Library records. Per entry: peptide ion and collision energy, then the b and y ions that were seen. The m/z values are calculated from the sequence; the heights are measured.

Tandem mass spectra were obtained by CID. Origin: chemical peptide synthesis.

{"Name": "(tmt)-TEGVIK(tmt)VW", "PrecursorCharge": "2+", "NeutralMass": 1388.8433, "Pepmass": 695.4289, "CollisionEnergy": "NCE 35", "data": [[331.218, 800, "b1"], [460.260, 2199, "b2"], [517.282, 900, "b3"], [530.324, 1000, "y7(2+)"], [543.850, 9999, "b6(2+)"], [593.384, 7900, "b7(2+)"], [616.350, 2099, "b4"], [661.423, 1600, "y3"], [729.434, 1400, "b5"], [774.508, 1700, "y4"], [873.576, 500, "y5"], [930.597, 3000, "y6"], [1059.640, 1100, "y7"]]}

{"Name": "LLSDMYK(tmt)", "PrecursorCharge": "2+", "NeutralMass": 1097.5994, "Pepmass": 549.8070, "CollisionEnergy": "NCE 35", "data": [[227.175, 2099, "b2"], [314.207, 700, "b3"], [376.276, 9999, "y1"], [393.207, 300, "y4(2+)"], [429.234, 1899, "b4"], [436.723, 1700, "y5(2+)"], [493.265, 1200, "y6(2+)"], [539.339, 9101, "y2"], [560.275, 2400, "b5"], [670.380, 2600, "y3"], [723.338, 3401, "b6"], [785.406, 1999, "y4"], [872.439, 9398, "y5"], [985.523, 100, "y6"]]}

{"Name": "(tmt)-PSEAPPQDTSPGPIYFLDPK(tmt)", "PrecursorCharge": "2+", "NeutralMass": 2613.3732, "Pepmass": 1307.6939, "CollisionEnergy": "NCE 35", "data": [[376.276, 400, "y1"], [414.255, 200, "b2"], [473.328, 9999, "y2"], [543.298, 1899, "b3"], [588.355, 400, "y3"], [614.335, 2300, "b4"], [701.440, 300, "y4"], [711.387, 400, "b5"], [848.508, 500, "y5"], [936.499, 600, "b7"], [952.504, 100, "y15(2+)"], [1001.030, 1300, "y16(2+)"], [1011.571, 700, "y6"], [1036.549, 200, "y17(2+)"], [1051.526, 4499, "b8"], [1152.573, 900, "b9"], [1221.708, 1000, "y8"], [1239.605, 2199, "b10"], [1278.729, 400, "y9"], [1375.782, 1999, "y10"], [1393.680, 500, "b12"], [1462.814, 400, "y11"], [1563.862, 2099, "y12"], [1603.817, 600, "b14"], [1678.889, 200, "y13"], [1766.880, 500, "b15"], [1904.000, 300, "y15"], [1913.948, 500, "b16"]]}

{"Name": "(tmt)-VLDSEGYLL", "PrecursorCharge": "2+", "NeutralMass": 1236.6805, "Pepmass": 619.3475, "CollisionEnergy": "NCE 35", "data": [[245.186, 2580, "y2"], [329.239, 161, "b1"], [442.323, 806, "b2"], [465.271, 806, "y4"], [557.350, 806, "b3"], [644.382, 161, "b4"], [773.424, 484, "b5"], [830.446, 1290, "b6"], [993.509, 9999, "b7"], [1106.593, 484, "b8"]]}

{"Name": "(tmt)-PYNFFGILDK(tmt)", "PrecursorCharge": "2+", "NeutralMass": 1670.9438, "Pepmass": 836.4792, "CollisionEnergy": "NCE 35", "data": [[376.276, 9599, "y1"], [461.284, 100, "y6(2+)"], [490.286, 1300, "b2"], [491.303, 1899, "y2"], [604.387, 5497, "y3"], [717.471, 900, "y4"], [751.398, 3200, "b4"], [774.492, 3501, "y5"], [898.466, 2600, "b5"], [921.561, 3501, "y6"], [955.488, 1800, "b6"], [1068.572, 5097, "b7"], [1181.656, 1899, "b8"], [1182.672, 2400, "y8"], [1296.683, 9999, "b9"], [1345.735, 600, "y9"]]}

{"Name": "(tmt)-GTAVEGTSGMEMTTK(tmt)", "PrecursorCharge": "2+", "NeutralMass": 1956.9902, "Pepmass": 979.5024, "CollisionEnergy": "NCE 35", "data": [[287.192, 400, "b1"], [376.276, 2500, "y1"], [388.239, 2099, "b2"], [459.276, 5400, "b3"], [477.323, 2300, "y2"], [557.278, 300, "y8(2+)"], [558.345, 6298, "b4"], [578.371, 2600, "y3"], [687.387, 8100, "b5"], [709.412, 5097, "y4"], [744.409, 1800, "b6"], [750.368, 200, "y12(2+)"], [838.454, 2700, "y5"], [845.457, 2700, "b7"], [932.489, 2099, "b8"], [969.495, 1100, "y6"], [989.510, 1200, "b9"], [1026.516, 3798, "y7"], [1113.548, 4199, "y8"], [1120.551, 1899, "b10"], [1214.596, 1999, "y9"], [1249.593, 4099, "b11"], [1271.617, 9999, "y10"], [1380.634, 1999, "b12"], [1400.660, 5200, "y11"], [1481.681, 1400, "b13"], [1499.728, 2199, "y12"], [1570.765, 1100, "y13"], [1582.729, 800, "b14"], [1671.813, 500, "y14"]]}

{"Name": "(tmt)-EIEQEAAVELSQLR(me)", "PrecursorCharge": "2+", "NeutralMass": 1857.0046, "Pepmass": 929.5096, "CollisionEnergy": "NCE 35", "data": [[302.219, 200, "y2"], [359.213, 3601, "b1"], [430.277, 900, "y3"], [472.297, 2300, "b2"], [517.309, 900, "y4"], [601.339, 5297, "b3"], [629.344, 300, "y11(2+)"], [630.393, 3501, "y5"], [693.865, 100, "y12(2+)"], [729.398, 3300, "b4"], [759.436, 3000, "y6"], [858.441, 8700, "b5"], [1000.515, 9999, "b7"], [1099.583, 4399, "b8"], [1129.621, 2500, "y10"], [1228.626, 3899, "b9"], [1257.680, 3501, "y11"], [1341.710, 1000, "b10"], [1386.722, 3000, "y12"], [1428.742, 400, "b11"], [1499.806, 2099, "y13"], [1556.801, 400, "b12"], [1669.885, 600, "b13"]]}

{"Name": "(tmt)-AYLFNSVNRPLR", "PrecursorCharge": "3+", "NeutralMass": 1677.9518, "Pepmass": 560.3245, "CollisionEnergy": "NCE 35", "data": [[175.119, 1300, "y1"], [271.182, 400, "y4(2+)"], [288.203, 100, "y2"], [301.207, 900, "b1"], [328.204, 200, "y5(2+)"], [377.738, 300, "y6(2+)"], [385.256, 2600, "y3"], [421.254, 1000, "y7(2+)"], [464.271, 1899, "b2"], [478.275, 700, "y8(2+)"], [541.357, 1300, "y4"], [551.809, 800, "y9(2+)"], [577.355, 5497, "b3"], [608.352, 1000, "y10(2+)"], [647.859, 3798, "b9(2+)"], [655.400, 400, "y5"], [689.883, 3100, "y11(2+)"], [696.385, 1300, "b10(2+)"], [724.423, 3000, "b4"], [752.927, 9999, "b11(2+)"], [754.468, 3899, "y6"], [838.466, 900, "b5"], [841.500, 200, "y7"], [925.498, 800, "b6"], [1024.567, 200, "b7"], [1138.609, 200, "b8"]]}

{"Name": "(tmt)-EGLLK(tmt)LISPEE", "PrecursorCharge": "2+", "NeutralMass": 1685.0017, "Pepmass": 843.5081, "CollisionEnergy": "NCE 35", "data": [[359.213, 700, "b1"], [374.156, 1300, "y3"], [416.234, 500, "b2"], [461.188, 900, "y4"], [500.334, 3200, "b5(2+)"], [522.811, 100, "y7(2+)"], [529.318, 800, "b3"], [556.876, 6098, "b6(2+)"], [574.272, 200, "y5"], [579.353, 200, "y8(2+)"], [613.418, 9999, "b7(2+)"], [635.895, 200, "y9(2+)"], [642.402, 1400, "b4"], [656.934, 7499, "b8(2+)"], [664.405, 400, "y10(2+)"], [687.356, 500, "y6"], [705.460, 500, "b9(2+)"], [769.982, 3999, "b10(2+)"], [999.660, 1500, "b5"], [1044.614, 900, "y7"], [1112.744, 1300, "b6"], [1157.698, 1100, "y8"], [1225.828, 1999, "b7"], [1270.782, 100, "y9"], [1312.860, 2199, "b8"], [1327.803, 700, "y10"]]}

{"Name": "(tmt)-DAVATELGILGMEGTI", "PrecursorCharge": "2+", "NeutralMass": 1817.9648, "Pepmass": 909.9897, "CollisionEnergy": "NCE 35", "data": [[290.171, 465, "y3"], [345.197, 1744, "b1"], [416.234, 233, "b2"], [419.214, 698, "y4"], [515.303, 931, "b3"], [550.254, 1047, "y5"], [586.340, 1163, "b4"], [607.276, 2326, "y6"], [687.387, 1047, "b5"], [720.360, 5000, "y7"], [816.430, 1744, "b6"], [833.444, 3722, "y8"], [890.465, 3488, "y9"], [929.514, 3140, "b7"], [986.536, 233, "b8"], [1003.549, 698, "y10"], [1099.620, 9999, "b9"], [1132.592, 233, "y11"], [1212.704, 5582, "b10"], [1233.640, 1280, "y12"], [1269.725, 1396, "b11"], [1304.677, 1163, "y13"], [1400.766, 1396, "b12"], [1403.745, 116, "y14"], [1474.782, 349, "y15"], [1529.808, 233, "b13"], [1586.830, 233, "b14"]]}

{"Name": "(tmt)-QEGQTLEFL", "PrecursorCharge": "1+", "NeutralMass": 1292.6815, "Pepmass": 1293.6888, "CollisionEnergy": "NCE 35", "data": [[487.271, 1200, "b2"], [544.293, 500, "b3"], [672.351, 1899, "b4"], [773.399, 2500, "b5"], [886.483, 3300, "b6"], [1015.526, 9999, "b7"], [1162.594, 7099, "b8"]]}